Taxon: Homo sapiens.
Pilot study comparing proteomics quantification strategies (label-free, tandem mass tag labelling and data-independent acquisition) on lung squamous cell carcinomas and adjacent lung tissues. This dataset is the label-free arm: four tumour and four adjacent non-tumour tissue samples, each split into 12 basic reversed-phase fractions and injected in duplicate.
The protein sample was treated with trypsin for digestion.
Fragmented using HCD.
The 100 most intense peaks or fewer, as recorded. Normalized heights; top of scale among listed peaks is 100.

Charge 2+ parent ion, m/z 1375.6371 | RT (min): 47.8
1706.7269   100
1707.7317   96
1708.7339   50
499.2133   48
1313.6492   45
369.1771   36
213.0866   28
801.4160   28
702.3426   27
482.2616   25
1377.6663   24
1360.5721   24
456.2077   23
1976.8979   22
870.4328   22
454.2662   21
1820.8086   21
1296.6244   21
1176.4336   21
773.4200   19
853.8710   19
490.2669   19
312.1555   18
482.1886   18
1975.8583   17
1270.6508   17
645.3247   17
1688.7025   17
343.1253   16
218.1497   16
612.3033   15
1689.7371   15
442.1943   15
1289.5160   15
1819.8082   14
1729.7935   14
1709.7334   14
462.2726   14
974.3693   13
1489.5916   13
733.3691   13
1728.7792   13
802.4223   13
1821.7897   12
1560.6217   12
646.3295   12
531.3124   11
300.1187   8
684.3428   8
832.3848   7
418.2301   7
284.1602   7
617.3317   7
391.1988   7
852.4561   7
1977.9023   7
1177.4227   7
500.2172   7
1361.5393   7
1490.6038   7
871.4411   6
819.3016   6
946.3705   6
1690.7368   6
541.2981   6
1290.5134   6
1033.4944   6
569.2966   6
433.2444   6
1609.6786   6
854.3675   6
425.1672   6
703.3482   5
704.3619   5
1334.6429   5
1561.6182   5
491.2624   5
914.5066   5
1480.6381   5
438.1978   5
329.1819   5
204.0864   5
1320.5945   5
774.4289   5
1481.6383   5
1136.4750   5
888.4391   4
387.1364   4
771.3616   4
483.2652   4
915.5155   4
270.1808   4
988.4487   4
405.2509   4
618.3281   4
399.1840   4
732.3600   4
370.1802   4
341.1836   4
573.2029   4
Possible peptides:
  (+43.01)-SPDVGLYGVIPEC(+57.02)GETYHSDLAEAK - confident, 99%
Elemental formula: C119H180N30O43S | Calculated monoisotopic mass: 2749.2541 Da | Precursor error: +2.0 ppm | From protein: Ras GTPase-activating-like protein IQGAP1 (IQGAP1, P46940) | Residues: 648-672 | Taxon: Homo sapiens | Measured neutral mass: 2749.260 Da | Residues the ladder does not order: S1-D3, G14-T16, S19-D20, A22-E23, A24-K25
Marked peaks:
y15	1706.7269
y15 isotope	1707.7317
y15 2nd isotope	1708.7339
b5	499.2133
internal PDVG	369.1771
internal PDVGL	482.2616
y8	870.4328
y16 isotope	1820.8086
y15++	853.8710
internal PDV	312.1555
internal PDVGLY	645.3247
y15-H2O	1688.7025
b3	343.1253
y2	218.1497
b6	612.3033
b4	442.1943
y16	1819.8082
y15 3rd isotope	1709.7334
y7	733.3691
internal PDVGLY isotope	646.3295
y5	531.3124
b8	832.3848
y4	418.2301
internal GLYG	391.1988
internal IPEC(+57.02)	500.2172
y8 isotope	871.4411
y9	1033.4944
internal VGLY	433.2444
y14	1609.6786
y15++ isotope	854.3675
y13	1480.6381
y3-H2O	329.1819
y12	1320.5945
y13 isotope	1481.6383
internal PDVGL isotope	483.2652
internal VGL	270.1808
y18++	988.4487
internal PDVG isotope	370.1802